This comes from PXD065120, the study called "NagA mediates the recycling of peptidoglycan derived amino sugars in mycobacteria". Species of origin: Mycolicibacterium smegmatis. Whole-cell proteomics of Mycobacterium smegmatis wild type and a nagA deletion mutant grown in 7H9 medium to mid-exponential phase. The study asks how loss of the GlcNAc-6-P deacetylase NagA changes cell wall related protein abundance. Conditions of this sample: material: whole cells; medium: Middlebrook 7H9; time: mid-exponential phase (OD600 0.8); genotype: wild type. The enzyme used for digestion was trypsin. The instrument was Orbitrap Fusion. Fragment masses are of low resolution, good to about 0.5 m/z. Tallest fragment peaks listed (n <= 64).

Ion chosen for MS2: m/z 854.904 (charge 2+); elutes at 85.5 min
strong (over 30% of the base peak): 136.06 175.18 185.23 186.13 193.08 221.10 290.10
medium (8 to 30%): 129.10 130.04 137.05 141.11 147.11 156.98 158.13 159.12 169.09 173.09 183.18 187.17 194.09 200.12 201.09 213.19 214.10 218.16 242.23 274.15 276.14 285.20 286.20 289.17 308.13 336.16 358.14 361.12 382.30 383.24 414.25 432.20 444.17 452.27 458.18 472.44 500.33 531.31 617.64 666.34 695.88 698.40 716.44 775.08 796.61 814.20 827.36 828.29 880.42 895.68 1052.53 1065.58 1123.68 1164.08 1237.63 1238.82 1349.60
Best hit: NVFAGMFDEPTPEVR
Certainty: 0.90
Runners-up: none close
Cleavages seen: 8 of 14
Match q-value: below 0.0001
Precursor neutral mass: 1707.793 Da
Matched peaks: 175.18 y1, 214.10 b2, 274.15 y2, 361.12 b3, 414.25 b4-H2O or y7^2+, 432.20 b4, 500.33 y4, 698.40 y6, 827.36 y7